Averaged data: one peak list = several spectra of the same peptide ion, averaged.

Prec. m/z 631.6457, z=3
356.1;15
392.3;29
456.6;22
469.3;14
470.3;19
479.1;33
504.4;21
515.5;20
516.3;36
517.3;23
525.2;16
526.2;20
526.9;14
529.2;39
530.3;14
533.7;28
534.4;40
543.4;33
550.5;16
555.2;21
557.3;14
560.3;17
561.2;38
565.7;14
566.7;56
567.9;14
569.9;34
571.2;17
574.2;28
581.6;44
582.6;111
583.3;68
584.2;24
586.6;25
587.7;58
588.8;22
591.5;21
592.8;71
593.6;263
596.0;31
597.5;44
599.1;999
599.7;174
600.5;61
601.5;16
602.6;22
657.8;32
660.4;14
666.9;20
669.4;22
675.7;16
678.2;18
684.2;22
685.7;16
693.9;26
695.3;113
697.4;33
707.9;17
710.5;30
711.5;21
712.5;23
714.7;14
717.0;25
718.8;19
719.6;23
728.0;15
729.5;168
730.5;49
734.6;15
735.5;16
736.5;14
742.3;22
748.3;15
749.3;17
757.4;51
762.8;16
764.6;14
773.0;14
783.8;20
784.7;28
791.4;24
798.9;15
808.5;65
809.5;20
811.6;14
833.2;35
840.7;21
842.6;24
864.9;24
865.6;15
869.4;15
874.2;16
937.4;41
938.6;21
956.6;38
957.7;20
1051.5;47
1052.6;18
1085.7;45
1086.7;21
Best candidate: RGS[+79.9663]SNLIENLLSHSGTK
How sure: possible, 55%
Next best: RGSS[+79.9663]NLIENLLSHSGTK (possible, 40%)
Positional isomers that this scan does not fully resolve.
Fragment annotation (top candidate):
- y4, 392.3
- y5, 529.2
- y7, 729.5
- y8, 842.6
- y9, 956.6
- y10, 1085.7
- b6, 695.3
- b7, 808.5
- b8, 937.4
- b9, 1051.5
- b10 2+, 582.6
- b6-H3PO4, 597.5
- b7-H3PO4, 710.5
- p-H3PO4 3+, 599.1
- y5 iso1, 530.3
- y7 iso1, 730.5
- b7 iso1, 809.5
- y9 iso1, 957.7
- b9 iso1, 1052.6
- y10 iso1, 1086.7

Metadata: Origin (species): Plasmodium falciparum. Precursors were fragmented using CID. Fragment tolerance: 0.5 m/z.